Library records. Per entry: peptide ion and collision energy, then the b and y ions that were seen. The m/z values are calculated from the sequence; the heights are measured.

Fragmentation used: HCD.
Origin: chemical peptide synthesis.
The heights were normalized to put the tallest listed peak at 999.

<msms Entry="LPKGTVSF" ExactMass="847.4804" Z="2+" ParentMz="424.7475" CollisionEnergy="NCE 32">
<ms2>
  <Peak mz="166.086" RelativeIntensity="999" ion="y1"/>
  <Peak mz="253.118" RelativeIntensity="450" ion="y2"/>
  <Peak mz="735.404" RelativeIntensity="300" ion="y7"/>
  <Peak mz="596.377" RelativeIntensity="190" ion="b6"/>
  <Peak mz="683.409" RelativeIntensity="140" ion="b7"/>
  <Peak mz="638.351" RelativeIntensity="100" ion="y6"/>
  <Peak mz="211.144" RelativeIntensity="60" ion="b2"/>
  <Peak mz="368.205" RelativeIntensity="60" ion="y7 2+"/>
  <Peak mz="497.308" RelativeIntensity="50" ion="b5"/>
  <Peak mz="339.239" RelativeIntensity="40" ion="b3"/>
</ms2>
</msms>

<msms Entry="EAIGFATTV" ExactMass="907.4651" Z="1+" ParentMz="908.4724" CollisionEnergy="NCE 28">
<ms2>
  <Peak mz="589.298" RelativeIntensity="999" ion="b6"/>
  <Peak mz="518.261" RelativeIntensity="856" ion="b5"/>
  <Peak mz="690.346" RelativeIntensity="538" ion="b7"/>
  <Peak mz="201.087" RelativeIntensity="516" ion="b2"/>
  <Peak mz="371.193" RelativeIntensity="505" ion="b4"/>
  <Peak mz="708.393" RelativeIntensity="450" ion="y7"/>
  <Peak mz="320.182" RelativeIntensity="318" ion="y3"/>
  <Peak mz="219.134" RelativeIntensity="307" ion="y2"/>
  <Peak mz="595.309" RelativeIntensity="263" ion="y6"/>
  <Peak mz="314.171" RelativeIntensity="241" ion="b3"/>
  <Peak mz="538.287" RelativeIntensity="230" ion="y5"/>
  <Peak mz="791.393" RelativeIntensity="176" ion="b8"/>
  <Peak mz="391.219" RelativeIntensity="121" ion="y4"/>
</ms2>
</msms>

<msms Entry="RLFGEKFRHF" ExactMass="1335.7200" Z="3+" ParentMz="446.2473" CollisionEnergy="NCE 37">
<ms2>
  <Peak mz="606.315" RelativeIntensity="999" ion="y4"/>
  <Peak mz="474.282" RelativeIntensity="779" ion="b4"/>
  <Peak mz="166.086" RelativeIntensity="649" ion="y1"/>
  <Peak mz="603.325" RelativeIntensity="589" ion="b5"/>
  <Peak mz="459.246" RelativeIntensity="529" ion="y3"/>
  <Peak mz="270.192" RelativeIntensity="470" ion="b2"/>
  <Peak mz="303.145" RelativeIntensity="410" ion="y2"/>
  <Peak mz="517.798" RelativeIntensity="340" ion="b8 2+"/>
  <Peak mz="417.261" RelativeIntensity="290" ion="b3"/>
  <Peak mz="734.410" RelativeIntensity="240" ion="y5"/>
  <Peak mz="731.420" RelativeIntensity="150" ion="b6"/>
  <Peak mz="920.474" RelativeIntensity="100" ion="y7"/>
  <Peak mz="878.488" RelativeIntensity="80" ion="b7"/>
  <Peak mz="367.708" RelativeIntensity="70" ion="y5 2+"/>
  <Peak mz="303.661" RelativeIntensity="60" ion="y4 2+"/>
  <Peak mz="439.748" RelativeIntensity="60" ion="b7 2+"/>
  <Peak mz="460.741" RelativeIntensity="60" ion="y7 2+"/>
  <Peak mz="534.275" RelativeIntensity="40" ion="y8 2+"/>
  <Peak mz="863.452" RelativeIntensity="40" ion="y6"/>
  <Peak mz="1034.589" RelativeIntensity="40" ion="b8"/>
  <Peak mz="1067.542" RelativeIntensity="30" ion="y8"/>
  <Peak mz="230.127" RelativeIntensity="20" ion="y3 2+"/>
</ms2>
</msms>

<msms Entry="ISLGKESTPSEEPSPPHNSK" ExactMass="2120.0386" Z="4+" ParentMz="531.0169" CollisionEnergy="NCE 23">
<ms2>
  <Peak mz="435.874" RelativeIntensity="999" ion="y12 3+"/>
  <Peak mz="653.307" RelativeIntensity="819" ion="y12 2+"/>
  <Peak mz="669.992" RelativeIntensity="719" ion="y19 3+"/>
  <Peak mz="640.981" RelativeIntensity="579" ion="y18 3+"/>
  <Peak mz="432.222" RelativeIntensity="509" ion="y8 2+"/>
  <Peak mz="340.180" RelativeIntensity="440" ion="y6 2+"/>
  <Peak mz="201.123" RelativeIntensity="320" ion="b2"/>
  <Peak mz="816.446" RelativeIntensity="320" ion="b8"/>
  <Peak mz="679.352" RelativeIntensity="300" ion="y6"/>
  <Peak mz="863.437" RelativeIntensity="240" ion="y8"/>
  <Peak mz="582.299" RelativeIntensity="180" ion="y5"/>
  <Peak mz="603.287" RelativeIntensity="140" ion="y17 3+"/>
  <Peak mz="604.781" RelativeIntensity="130" ion="y11 2+"/>
  <Peak mz="408.727" RelativeIntensity="100" ion="b8 2+"/>
  <Peak mz="629.812" RelativeIntensity="100" ion="b12 2+"/>
  <Peak mz="561.265" RelativeIntensity="80" ion="y10 2+"/>
  <Peak mz="715.398" RelativeIntensity="60" ion="b7"/>
  <Peak mz="496.743" RelativeIntensity="50" ion="y9 2+"/>
  <Peak mz="766.384" RelativeIntensity="50" ion="y7"/>
  <Peak mz="565.290" RelativeIntensity="40" ion="b11 2+"/>
  <Peak mz="485.247" RelativeIntensity="30" ion="y4"/>
  <Peak mz="703.831" RelativeIntensity="30" ion="y13 2+"/>
  <Peak mz="721.854" RelativeIntensity="30" ion="b14 2+"/>
  <Peak mz="234.145" RelativeIntensity="20" ion="y2"/>
  <Peak mz="348.188" RelativeIntensity="20" ion="y3"/>
  <Peak mz="457.253" RelativeIntensity="20" ion="b9 2+"/>
  <Peak mz="500.769" RelativeIntensity="20" ion="b10 2+"/>
  <Peak mz="628.366" RelativeIntensity="20" ion="b6"/>
  <Peak mz="584.280" RelativeIntensity="10" ion="y16 3+"/>
  <Peak mz="811.868" RelativeIntensity="10" ion="y15 2+"/>
  <Peak mz="992.480" RelativeIntensity="10" ion="y9"/>
</ms2>
</msms>

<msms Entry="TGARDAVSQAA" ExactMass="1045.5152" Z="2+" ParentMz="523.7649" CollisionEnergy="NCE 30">
<ms2>
  <Peak mz="671.347" RelativeIntensity="999" ion="b7"/>
  <Peak mz="886.438" RelativeIntensity="689" ion="b9"/>
  <Peak mz="161.092" RelativeIntensity="440" ion="y2"/>
  <Peak mz="758.379" RelativeIntensity="370" ion="b8"/>
  <Peak mz="443.723" RelativeIntensity="280" ion="b9 2+"/>
  <Peak mz="336.177" RelativeIntensity="260" ion="b7 2+"/>
  <Peak mz="479.241" RelativeIntensity="240" ion="b10 2+"/>
  <Peak mz="572.279" RelativeIntensity="200" ion="b6"/>
  <Peak mz="379.693" RelativeIntensity="160" ion="b8 2+"/>
  <Peak mz="376.183" RelativeIntensity="110" ion="y4"/>
  <Peak mz="159.076" RelativeIntensity="50" ion="b2"/>
  <Peak mz="286.643" RelativeIntensity="50" ion="b6 2+"/>
  <Peak mz="289.151" RelativeIntensity="50" ion="y3"/>
  <Peak mz="386.215" RelativeIntensity="30" ion="b4"/>
  <Peak mz="501.242" RelativeIntensity="20" ion="b5"/>
  <Peak mz="957.475" RelativeIntensity="20" ion="b10"/>
</ms2>
</msms>

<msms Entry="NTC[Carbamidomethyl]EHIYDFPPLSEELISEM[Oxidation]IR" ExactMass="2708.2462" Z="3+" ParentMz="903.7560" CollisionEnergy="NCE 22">
<ms2>
  <Peak mz="765.398" RelativeIntensity="999" ion="y13 2+"/>
  <Peak mz="651.313" RelativeIntensity="814" ion="y5"/>
  <Peak mz="1180.473" RelativeIntensity="721" ion="b9"/>
  <Peak mz="764.397" RelativeIntensity="611" ion="y6"/>
  <Peak mz="973.435" RelativeIntensity="537" ion="b16 2+"/>
  <Peak mz="916.893" RelativeIntensity="444" ion="b15 2+"/>
  <Peak mz="1029.978" RelativeIntensity="314" ion="b17 2+"/>
  <Peak mz="564.281" RelativeIntensity="278" ion="y4"/>
  <Peak mz="877.481" RelativeIntensity="240" ion="y7"/>
  <Peak mz="639.266" RelativeIntensity="222" ion="b10 2+"/>
  <Peak mz="1222.598" RelativeIntensity="204" ion="y10"/>
  <Peak mz="744.335" RelativeIntensity="166" ion="b12 2+"/>
  <Peak mz="1006.524" RelativeIntensity="166" ion="y8"/>
  <Peak mz="1432.735" RelativeIntensity="148" ion="y12"/>
  <Peak mz="175.119" RelativeIntensity="130" ion="y1"/>
  <Peak mz="435.238" RelativeIntensity="130" ion="y3"/>
  <Peak mz="687.793" RelativeIntensity="130" ion="b11 2+"/>
  <Peak mz="1073.494" RelativeIntensity="130" ion="b18 2+"/>
  <Peak mz="1135.566" RelativeIntensity="111" ion="y9"/>
  <Peak mz="787.851" RelativeIntensity="92" ion="b13 2+"/>
  <Peak mz="1033.404" RelativeIntensity="92" ion="b8"/>
  <Peak mz="590.740" RelativeIntensity="74" ion="b9 2+"/>
  <Peak mz="852.372" RelativeIntensity="74" ion="b14 2+"/>
  <Peak mz="288.203" RelativeIntensity="55" ion="y2"/>
  <Peak mz="716.871" RelativeIntensity="55" ion="y12 2+"/>
  <Peak mz="755.314" RelativeIntensity="55" ion="b6"/>
  <Peak mz="838.932" RelativeIntensity="55" ion="y14 2+"/>
  <Peak mz="918.377" RelativeIntensity="55" ion="b7"/>
  <Peak mz="1211.532" RelativeIntensity="55" ion="b20 2+"/>
  <Peak mz="1268.075" RelativeIntensity="55" ion="b21 2+"/>
  <Peak mz="1487.662" RelativeIntensity="55" ion="b12"/>
  <Peak mz="1277.526" RelativeIntensity="37" ion="b10"/>
  <Peak mz="1335.682" RelativeIntensity="37" ion="y11"/>
</ms2>
</msms>

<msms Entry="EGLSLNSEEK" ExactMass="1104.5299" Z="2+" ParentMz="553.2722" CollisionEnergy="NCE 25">
<ms2>
  <Peak mz="606.273" RelativeIntensity="999" ion="y5"/>
  <Peak mz="806.389" RelativeIntensity="919" ion="y7"/>
  <Peak mz="719.357" RelativeIntensity="569" ion="y6"/>
  <Peak mz="492.230" RelativeIntensity="270" ion="y4"/>
  <Peak mz="187.071" RelativeIntensity="220" ion="b2"/>
  <Peak mz="460.240" RelativeIntensity="130" ion="y8 2+"/>
  <Peak mz="276.155" RelativeIntensity="110" ion="y2"/>
  <Peak mz="300.155" RelativeIntensity="110" ion="b3"/>
  <Peak mz="403.698" RelativeIntensity="110" ion="y7 2+"/>
  <Peak mz="147.113" RelativeIntensity="100" ion="y1"/>
  <Peak mz="919.473" RelativeIntensity="90" ion="y8"/>
  <Peak mz="387.187" RelativeIntensity="60" ion="b4"/>
  <Peak mz="405.198" RelativeIntensity="50" ion="y3"/>
  <Peak mz="976.495" RelativeIntensity="50" ion="y9"/>
  <Peak mz="488.751" RelativeIntensity="20" ion="y9 2+"/>
  <Peak mz="701.346" RelativeIntensity="20" ion="b7"/>
</ms2>
</msms>

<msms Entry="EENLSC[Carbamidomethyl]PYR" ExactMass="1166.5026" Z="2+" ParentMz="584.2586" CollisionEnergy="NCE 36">
<ms2>
  <Peak mz="682.298" RelativeIntensity="999" ion="y5"/>
  <Peak mz="435.235" RelativeIntensity="460" ion="y3"/>
  <Peak mz="595.266" RelativeIntensity="380" ion="y4"/>
  <Peak mz="909.425" RelativeIntensity="280" ion="y7"/>
  <Peak mz="175.119" RelativeIntensity="210" ion="y1"/>
  <Peak mz="795.382" RelativeIntensity="200" ion="y6"/>
  <Peak mz="259.092" RelativeIntensity="130" ion="b2"/>
  <Peak mz="373.135" RelativeIntensity="80" ion="b3"/>
  <Peak mz="338.182" RelativeIntensity="30" ion="y2"/>
  <Peak mz="298.136" RelativeIntensity="20" ion="y4 2+"/>
  <Peak mz="486.219" RelativeIntensity="20" ion="b4"/>
</ms2>
</msms>

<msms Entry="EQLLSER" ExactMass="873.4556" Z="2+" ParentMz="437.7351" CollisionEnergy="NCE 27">
<ms2>
  <Peak mz="391.194" RelativeIntensity="999" ion="y3"/>
  <Peak mz="504.278" RelativeIntensity="782" ion="y4"/>
  <Peak mz="617.362" RelativeIntensity="782" ion="y5"/>
  <Peak mz="175.119" RelativeIntensity="217" ion="y1"/>
  <Peak mz="258.108" RelativeIntensity="174" ion="b2"/>
  <Peak mz="304.162" RelativeIntensity="130" ion="y2"/>
</ms2>
</msms>